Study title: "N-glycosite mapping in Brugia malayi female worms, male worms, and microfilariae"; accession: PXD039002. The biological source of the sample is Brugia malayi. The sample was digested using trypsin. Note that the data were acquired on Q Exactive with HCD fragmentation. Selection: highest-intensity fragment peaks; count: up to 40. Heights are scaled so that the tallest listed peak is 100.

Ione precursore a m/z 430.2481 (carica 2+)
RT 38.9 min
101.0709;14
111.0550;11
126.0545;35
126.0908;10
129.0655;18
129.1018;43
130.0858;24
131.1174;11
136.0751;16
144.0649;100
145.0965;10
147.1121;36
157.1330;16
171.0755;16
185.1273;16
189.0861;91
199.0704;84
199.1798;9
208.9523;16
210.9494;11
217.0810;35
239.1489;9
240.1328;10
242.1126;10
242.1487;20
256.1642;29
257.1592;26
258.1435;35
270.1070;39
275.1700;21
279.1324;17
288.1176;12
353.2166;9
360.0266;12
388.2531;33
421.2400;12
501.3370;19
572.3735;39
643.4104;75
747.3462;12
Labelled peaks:
- 101.0709: Imm-Q
- 129.1018: y1-H2O
- 130.0858: y1-NH3
- 147.1121: y1
- 157.1330: internal AI-CO
- 185.1273: internal AI
- 189.0861: a2
- 199.0704: b2-H2O
- 217.0810: b2
- 242.1487: internal LQ
- 256.1642: internal AAI
- 257.1592: y2-H2O
- 258.1435: y2-NH3
- 270.1070: b3-H2O
- 275.1700: y2
- 288.1176: b3
- 388.2531: y3
- 421.2400: precursor-H2O++
- 501.3370: y4
- 572.3735: y5
- 643.4104: y6
Possible sequences: {"DTAAILQK": 0.99}
Formula: C37H66N10O13
Monoisotopic mass: 858.4811 Da
Explained intensity: 68%
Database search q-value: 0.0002
Taxon: Brugia malayi
Measured neutral mass: 858.482 Da